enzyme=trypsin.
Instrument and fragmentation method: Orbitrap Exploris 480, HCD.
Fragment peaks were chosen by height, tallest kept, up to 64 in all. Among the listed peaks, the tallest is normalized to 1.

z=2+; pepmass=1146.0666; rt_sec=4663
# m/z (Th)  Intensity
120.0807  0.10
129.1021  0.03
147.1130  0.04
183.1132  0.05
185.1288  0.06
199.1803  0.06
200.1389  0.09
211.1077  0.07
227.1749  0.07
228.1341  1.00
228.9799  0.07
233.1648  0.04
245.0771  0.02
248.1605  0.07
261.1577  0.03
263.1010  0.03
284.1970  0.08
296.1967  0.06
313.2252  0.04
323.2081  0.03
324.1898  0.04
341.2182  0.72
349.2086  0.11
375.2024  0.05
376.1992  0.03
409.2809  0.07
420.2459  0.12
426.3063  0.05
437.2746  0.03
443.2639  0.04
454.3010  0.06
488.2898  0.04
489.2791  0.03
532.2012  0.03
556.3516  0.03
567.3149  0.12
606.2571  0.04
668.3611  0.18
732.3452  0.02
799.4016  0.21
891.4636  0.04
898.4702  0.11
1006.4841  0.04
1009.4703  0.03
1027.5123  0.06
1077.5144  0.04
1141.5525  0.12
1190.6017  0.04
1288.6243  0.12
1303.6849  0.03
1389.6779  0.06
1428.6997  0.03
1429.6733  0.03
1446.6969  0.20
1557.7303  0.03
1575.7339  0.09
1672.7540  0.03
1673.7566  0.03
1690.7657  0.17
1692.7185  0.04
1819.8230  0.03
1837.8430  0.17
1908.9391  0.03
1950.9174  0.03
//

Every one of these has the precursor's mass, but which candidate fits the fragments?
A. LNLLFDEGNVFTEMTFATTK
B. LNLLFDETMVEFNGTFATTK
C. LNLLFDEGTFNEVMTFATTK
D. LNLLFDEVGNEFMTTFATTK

C; LNLLFDEGTFNEVMTFATTK. Ion matches (b and y): 16 for A, 15 for B, 20 for C and 14 for D.

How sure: confident, 99%
Peak assignments:
y1: 147.1130
y2: 248.1605
y3: 349.2086
y4: 420.2459
y5: 567.3149
y6: 668.3611
y7: 799.4016
y8: 898.4702
y9: 1027.5123
y10: 1141.5525
y11: 1288.6243
y12: 1389.6779
y13: 1446.6969
y14: 1575.7339
y15: 1690.7657
y16: 1837.8430
y17: 1950.9174
b2: 228.1341
b3: 341.2182
b4: 454.3010
y1-18: 129.1021
y13-17: 1429.6733
y14-18: 1557.7303
y15-18: 1672.7540
y16-18: 1819.8230
b2-17: 211.1077
b3-18: 323.2081
b3-17: 324.1898
b4-17: 437.2746
a2: 200.1389
a3: 313.2252
a4: 426.3063
internal-LL-28: 199.1803
internal-LL: 227.1749
internal-LF-28: 233.1648
internal-DE: 245.0771
internal-LF: 261.1577
internal-FD: 263.1010
internal-NLLF: 488.2898
F immonium: 120.0807
y15-18 isotope: 1673.7566